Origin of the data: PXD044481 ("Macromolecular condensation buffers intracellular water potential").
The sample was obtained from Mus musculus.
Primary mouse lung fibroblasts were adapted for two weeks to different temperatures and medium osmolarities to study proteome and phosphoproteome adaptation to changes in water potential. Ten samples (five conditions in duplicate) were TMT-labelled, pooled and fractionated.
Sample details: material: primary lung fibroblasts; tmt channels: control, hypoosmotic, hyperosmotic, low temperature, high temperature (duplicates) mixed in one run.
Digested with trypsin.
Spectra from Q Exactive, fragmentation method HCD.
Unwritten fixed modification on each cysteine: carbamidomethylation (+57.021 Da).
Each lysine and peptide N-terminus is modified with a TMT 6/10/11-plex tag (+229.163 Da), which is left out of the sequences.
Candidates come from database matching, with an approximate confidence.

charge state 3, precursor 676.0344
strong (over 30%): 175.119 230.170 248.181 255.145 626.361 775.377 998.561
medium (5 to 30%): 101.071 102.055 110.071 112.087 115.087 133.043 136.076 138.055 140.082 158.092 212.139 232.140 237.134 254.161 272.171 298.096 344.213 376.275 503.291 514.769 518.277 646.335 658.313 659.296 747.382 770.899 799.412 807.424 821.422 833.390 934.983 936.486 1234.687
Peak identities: 175.119: y1 | 272.171: y2 | 998.561: y9 | 626.361: y11++ | 344.213: b1 | 518.277: b3 | 646.335: b4 | 775.377: b5 | 514.769: b7++ | 770.899: b12++ | 821.422: b13++ | 158.092: y1-NH3 | 254.161: y2-H2O | 255.145: y2-NH3 | 1234.687: y11-NH3 | 747.382: a5 | 101.071: imm Q | 102.055: imm E | 112.087: imm R-NH3 | 230.170: cleaved tag
Candidate: NSSQEPRPTLSNTIPR (confident)
Calculated mass: 2025.0806 Da | Bond coverage: 9 of 15 | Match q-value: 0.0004 | Source protein: Aryl hydrocarbon receptor nuclear translocator (Arnt, P53762) | Protein's organism: Mus musculus | Neutral mass: 2025.081 Da